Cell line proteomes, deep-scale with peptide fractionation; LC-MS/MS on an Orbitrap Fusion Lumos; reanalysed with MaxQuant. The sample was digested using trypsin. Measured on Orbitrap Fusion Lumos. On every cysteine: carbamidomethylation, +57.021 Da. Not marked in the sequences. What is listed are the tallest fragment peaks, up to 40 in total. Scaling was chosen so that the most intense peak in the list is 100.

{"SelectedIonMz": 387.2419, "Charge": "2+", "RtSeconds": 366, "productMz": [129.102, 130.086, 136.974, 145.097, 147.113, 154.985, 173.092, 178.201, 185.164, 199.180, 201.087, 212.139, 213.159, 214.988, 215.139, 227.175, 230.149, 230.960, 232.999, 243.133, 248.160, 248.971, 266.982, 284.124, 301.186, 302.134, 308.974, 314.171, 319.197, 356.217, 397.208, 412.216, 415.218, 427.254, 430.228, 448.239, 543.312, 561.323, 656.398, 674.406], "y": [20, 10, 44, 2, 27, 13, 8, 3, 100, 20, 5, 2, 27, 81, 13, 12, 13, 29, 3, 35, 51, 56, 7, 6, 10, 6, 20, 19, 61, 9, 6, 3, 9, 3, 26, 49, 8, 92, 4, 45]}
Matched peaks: 147.113 y1, 248.160 y2, 319.197 y3, 448.239 y4, 561.323 y5, 674.406 y6, 213.159 b2, 129.102 y1-H2O, 130.086 y1-NH3, 230.149 y2-H2O, 301.186 y3-H2O, 430.228 y4-H2O, 543.312 y5-H2O, 656.398 y6-H2O, 185.164 a2, 145.097 internal AT-CO, 173.092 internal AT, 199.180 internal LI-CO, 201.087 internal EA, 215.139 internal IE-CO, 227.175 internal LI, 243.133 internal IE, 284.124 internal EAT-H2O, 302.134 internal EAT, 314.171 internal IEA, 356.217 internal LIE, 415.218 internal IEAT, 427.254 internal LIEA
Peptide call: VLIEATK [confident, 99%]
Modified residues: none
Calculated monoisotopic mass: 772.4695 Da